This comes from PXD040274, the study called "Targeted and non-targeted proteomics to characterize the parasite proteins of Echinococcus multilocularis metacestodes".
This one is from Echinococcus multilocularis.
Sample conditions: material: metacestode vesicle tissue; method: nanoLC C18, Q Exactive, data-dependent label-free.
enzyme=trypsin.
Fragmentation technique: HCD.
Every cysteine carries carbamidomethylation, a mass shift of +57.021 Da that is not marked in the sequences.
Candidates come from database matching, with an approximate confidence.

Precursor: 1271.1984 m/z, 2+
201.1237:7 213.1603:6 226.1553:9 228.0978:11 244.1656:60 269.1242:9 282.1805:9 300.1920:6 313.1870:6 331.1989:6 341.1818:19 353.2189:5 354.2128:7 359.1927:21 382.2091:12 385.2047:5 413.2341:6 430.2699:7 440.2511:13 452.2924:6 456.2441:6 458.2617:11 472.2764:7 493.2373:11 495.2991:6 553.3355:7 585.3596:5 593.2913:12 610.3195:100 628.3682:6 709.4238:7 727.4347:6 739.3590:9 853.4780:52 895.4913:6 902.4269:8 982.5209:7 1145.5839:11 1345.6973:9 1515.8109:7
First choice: GTSLVLGVDALGLSIYEPGNLLDPK
Conf.: 0.99
Formula: C115H189N27O37 | Precursor mass error: +3.3 ppm | Share of listed intensity explained: 83% | Source protein: Antigen II/3 (elp, Q05768) | Location: 215-239 | Organism: Echinococcus multilocularis | Order not fixed by the main ion series: G1-L4, L6-G7, D9-L11, G12-L13, S14-I15, P18-N20, L22-D23, P24-K25
Assignments: int SL at 201.1237; int LV at 213.1603; y2-H2O at 226.1553; b3-H2O at 228.0978; y2 at 244.1656; int PGN at 269.1242; int SLV-H2O at 282.1805; int SLV at 300.1920; a4 at 331.1989; b4-H2O at 341.1818; b4 at 359.1927; int PGNL at 382.2091; b5-H2O at 440.2511; int NLLD at 456.2441; b5 at 458.2617; y4 at 472.2764; b6-H2O at 553.3355; y5 at 585.3596; int PGNLLD at 610.3195; b7 at 628.3682; b8-H2O at 709.4238; b8 at 727.4347; y8 at 853.4780; b10-H2O at 895.4913; y9 at 982.5209; y10 at 1145.5839; y12 at 1345.6973; y14 at 1515.8109